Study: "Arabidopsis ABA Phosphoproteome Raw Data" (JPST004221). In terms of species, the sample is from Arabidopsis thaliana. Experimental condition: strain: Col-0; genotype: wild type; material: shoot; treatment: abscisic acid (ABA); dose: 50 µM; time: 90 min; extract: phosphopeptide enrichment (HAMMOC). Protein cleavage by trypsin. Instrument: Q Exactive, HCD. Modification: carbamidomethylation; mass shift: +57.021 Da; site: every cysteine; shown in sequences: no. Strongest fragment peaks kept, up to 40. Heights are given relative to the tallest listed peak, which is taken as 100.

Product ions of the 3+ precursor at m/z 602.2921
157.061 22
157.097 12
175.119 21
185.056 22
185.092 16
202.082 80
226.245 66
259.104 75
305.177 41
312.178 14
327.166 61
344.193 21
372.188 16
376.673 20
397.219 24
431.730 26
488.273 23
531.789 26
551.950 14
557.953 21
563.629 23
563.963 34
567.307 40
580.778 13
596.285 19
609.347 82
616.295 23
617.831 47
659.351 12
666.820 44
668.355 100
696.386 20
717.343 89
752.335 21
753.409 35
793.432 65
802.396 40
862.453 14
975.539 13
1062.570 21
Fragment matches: 175.119 y1, 312.178 y2, 609.347 y5, 305.177 y5^2, 696.386 y6, 793.432 y7, 397.219 y7^2, 580.778 y10^2, 616.295 y11^2, 666.820 y12^2, 717.343 y13^2, 802.396 y15^2, 202.082 b2, 259.104 b3, 372.188 b4, 862.453 y8-98, 431.730 y8-98^2, 975.539 y9-98, 488.273 y9-98^2, 1062.570 y10-98, 531.789 y10-98^2, 567.307 y11-98^2, 617.831 y12-98^2, 668.355 y13-98^2, 753.409 y15-98^2, 185.056 b2-17, 344.193 a4, 596.285 precursor-18^3, 157.097 internal PS-28, 185.092 internal PS
Assignment: SNGLTTASLS(ph)PSPSLHR
Estimated confidence: 0.99
Modifications: phosphorylation on S10; Chemical formula: C72H122N23O29P; Calculated mass: 1803.8516 Da; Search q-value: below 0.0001; Observed mass: 1803.854 Da